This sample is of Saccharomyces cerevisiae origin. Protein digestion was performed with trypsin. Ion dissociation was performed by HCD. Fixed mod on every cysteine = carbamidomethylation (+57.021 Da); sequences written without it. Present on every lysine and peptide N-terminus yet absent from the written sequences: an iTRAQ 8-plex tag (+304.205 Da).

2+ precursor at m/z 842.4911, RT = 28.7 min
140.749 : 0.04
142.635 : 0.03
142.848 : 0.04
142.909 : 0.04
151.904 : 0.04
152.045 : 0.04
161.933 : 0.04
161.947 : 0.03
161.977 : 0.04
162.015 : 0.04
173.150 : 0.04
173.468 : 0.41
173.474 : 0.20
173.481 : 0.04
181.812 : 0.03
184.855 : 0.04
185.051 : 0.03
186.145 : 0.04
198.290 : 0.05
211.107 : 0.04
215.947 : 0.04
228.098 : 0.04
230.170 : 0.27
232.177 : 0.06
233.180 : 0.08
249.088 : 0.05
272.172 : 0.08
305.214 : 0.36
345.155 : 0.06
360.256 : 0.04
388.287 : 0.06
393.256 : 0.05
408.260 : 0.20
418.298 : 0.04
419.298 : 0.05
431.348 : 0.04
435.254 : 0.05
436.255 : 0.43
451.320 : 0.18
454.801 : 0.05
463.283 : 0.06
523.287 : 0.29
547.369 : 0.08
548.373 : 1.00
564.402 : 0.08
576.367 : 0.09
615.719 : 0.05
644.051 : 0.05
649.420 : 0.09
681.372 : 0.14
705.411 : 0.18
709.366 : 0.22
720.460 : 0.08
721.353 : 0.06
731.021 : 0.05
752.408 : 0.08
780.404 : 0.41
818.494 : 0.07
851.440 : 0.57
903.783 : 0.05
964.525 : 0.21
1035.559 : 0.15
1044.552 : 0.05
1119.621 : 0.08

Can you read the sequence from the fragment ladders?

The precursor ion (m/z 842.4911, charge 2+) has a neutral mass of 1682.968 Da.

y series, read from the C-terminus, beginning at water plus a proton (19.018):
y1 451.320: +432.302 = K(+304.21)
y2 548.373: +97.053 = P
y3 649.420: +101.047 = T
y4 720.460: +71.040 = A
The whole peptide (MH+) lies 963.51 above the last y ion, matching unidentified residues

b series, read from the N-terminus, starting from a proton (1.007):
b1 436.255: +435.248 = M with the terminal +304.21
b2 523.287: +87.032 = S
b3 709.366: +186.079 = W
b4 780.404: +71.038 = A
b5 851.440: +71.036 = A
b6 964.525: +113.085 = L/I
b7 1035.559: +71.034 = A
What remains between the final b ion and the whole peptide (MH+, less water)? 630.41 = unidentified residues

For the matched peptide, MSWAAIATPK, the calculated mass is 1682.964 Da. The steps do not tell L from I, so the letters chosen there are not shown by the ladders.

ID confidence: very high
Explained peaks:
305.214  tag ion
345.155  int. SWA
408.260  a1
436.255  b1
451.320  y1
523.287  b2
548.373  y2
649.420  y3
681.372  a3
709.366  b3
720.460  y4
752.408  a4
780.404  b4
851.440  b5
964.525  b6
1035.559  b7